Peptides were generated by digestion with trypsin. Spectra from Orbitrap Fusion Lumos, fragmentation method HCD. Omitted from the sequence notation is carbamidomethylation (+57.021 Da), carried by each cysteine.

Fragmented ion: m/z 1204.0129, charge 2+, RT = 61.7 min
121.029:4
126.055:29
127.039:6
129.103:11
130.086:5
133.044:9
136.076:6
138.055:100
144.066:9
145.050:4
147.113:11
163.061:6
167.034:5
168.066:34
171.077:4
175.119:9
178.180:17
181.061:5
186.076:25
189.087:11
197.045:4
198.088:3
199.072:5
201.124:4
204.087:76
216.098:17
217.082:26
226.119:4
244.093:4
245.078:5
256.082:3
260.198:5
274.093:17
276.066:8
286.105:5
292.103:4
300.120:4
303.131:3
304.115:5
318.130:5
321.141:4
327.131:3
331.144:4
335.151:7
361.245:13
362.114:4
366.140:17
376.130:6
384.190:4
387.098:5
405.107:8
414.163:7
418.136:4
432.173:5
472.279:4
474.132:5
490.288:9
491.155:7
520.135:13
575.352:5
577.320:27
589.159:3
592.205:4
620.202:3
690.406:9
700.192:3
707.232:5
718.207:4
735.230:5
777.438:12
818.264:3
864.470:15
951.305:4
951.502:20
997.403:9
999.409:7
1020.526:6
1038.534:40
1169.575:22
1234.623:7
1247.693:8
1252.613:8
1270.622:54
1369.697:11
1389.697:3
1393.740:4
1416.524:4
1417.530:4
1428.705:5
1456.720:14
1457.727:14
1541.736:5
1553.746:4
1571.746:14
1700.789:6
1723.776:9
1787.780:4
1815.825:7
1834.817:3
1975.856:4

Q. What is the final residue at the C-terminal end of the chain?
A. Lysine (K)

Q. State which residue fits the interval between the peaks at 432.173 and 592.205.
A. The residue mass of cysteine (C) with carbamidomethylation is 160.031, which matches the gap of 160.032.

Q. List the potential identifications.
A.
1) SESQCDEDSVTMSSSSLSETLK, 0.99

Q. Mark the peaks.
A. 147.11 y1 +K; 260.20 y2 +L; 361.25 y3 +T; 490.29 y4 +E; 577.32 y5 +S; 690.41 y6 +L; 777.44 y7 +S; 864.47 y8 +S; 951.50 y9 +S; 1038.53 y10 +S; 1169.58 y11 +M; 1270.62 y12 +T; 1369.70 y13 +V; 1456.72 y14 +S; 1571.75 y15 +D; 1700.79 y16 +E; 1815.83 y17 +D; 1975.86 y18 +C; 217.08 b2 +SE; 304.12 b3 +S; 432.17 b4 +Q; 592.21 b5 +C; 707.23 b6 +D; 951.31 b8 +ED; 129.10 y1-H2O; 130.09 y1-NH3; 472.28 y4-H2O; 1020.53 y10-H2O; 1252.61 y12-H2O; 1553.75 y15-H2O; 199.07 b2-H2O; 286.11 b3-H2O; 414.16 b4-H2O; 818.26 b7-H2O; 189.09 a2; 300.12 SET-H2O internal; 318.13 SET internal; 376.13 SQC internal; 387.10 CDE-H2O internal; 405.11 CDE internal; 491.16 SQCD internal; 520.14 CDED internal; 133.04 imm C(cam); 1457.73 y14 iso1

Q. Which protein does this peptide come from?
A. Hamartin (Tsc1, Q9EP53, Mus musculus), residues 1094 to 1115.

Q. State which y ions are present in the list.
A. y1, y2, y3, y4, y5, y6, y7, y8, y9, y10, y11, y12, y13, y14, y15, y16, y17 and y18.

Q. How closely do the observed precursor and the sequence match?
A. Calc. m/z 1204.0098, error +2.6 ppm.

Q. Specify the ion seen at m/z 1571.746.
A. Ion y15 is the peak at m/z 1571.746: the last 15 residues (DSVTMSSSSLSETLK), charge 1+.